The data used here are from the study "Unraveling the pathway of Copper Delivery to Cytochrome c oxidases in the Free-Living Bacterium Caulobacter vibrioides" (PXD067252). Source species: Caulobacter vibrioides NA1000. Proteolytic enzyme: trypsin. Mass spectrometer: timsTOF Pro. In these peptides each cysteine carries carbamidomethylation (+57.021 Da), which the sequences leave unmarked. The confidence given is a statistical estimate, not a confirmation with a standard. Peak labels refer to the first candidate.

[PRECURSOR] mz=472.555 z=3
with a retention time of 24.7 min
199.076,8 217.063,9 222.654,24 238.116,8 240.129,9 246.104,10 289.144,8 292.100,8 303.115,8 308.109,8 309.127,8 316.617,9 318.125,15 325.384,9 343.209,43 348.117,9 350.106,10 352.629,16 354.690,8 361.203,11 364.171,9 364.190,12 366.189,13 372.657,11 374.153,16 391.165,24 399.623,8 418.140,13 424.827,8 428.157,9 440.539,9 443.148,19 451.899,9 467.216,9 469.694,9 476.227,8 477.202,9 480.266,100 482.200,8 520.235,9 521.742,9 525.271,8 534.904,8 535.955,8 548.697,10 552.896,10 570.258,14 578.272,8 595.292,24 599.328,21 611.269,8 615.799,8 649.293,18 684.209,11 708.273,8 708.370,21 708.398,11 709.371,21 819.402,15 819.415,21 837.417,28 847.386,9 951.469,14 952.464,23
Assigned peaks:
289.144	y5-H2O 2+
318.125	b3
343.209	y3
354.690	y6 2+
476.227	y8 2+
480.266	y4
578.272	y5-NH3
595.292	y5
649.293	y11-NH3 2+
708.273	b6
708.370	y6
819.415	y7-H2O
837.417	y7
951.469	y8
Proposed sequence: TDTFNELDHPAR
Match probability: 99%
Intensity explained: 37%; Cleavages seen: 7 of 11; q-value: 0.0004; Source protein: Serine-pyruvate aminotransferase (CCNA_02687, A0A0H3CB84); Residues: 21-32; Organism: Caulobacter vibrioides; Measured neutral mass: 1414.643 Da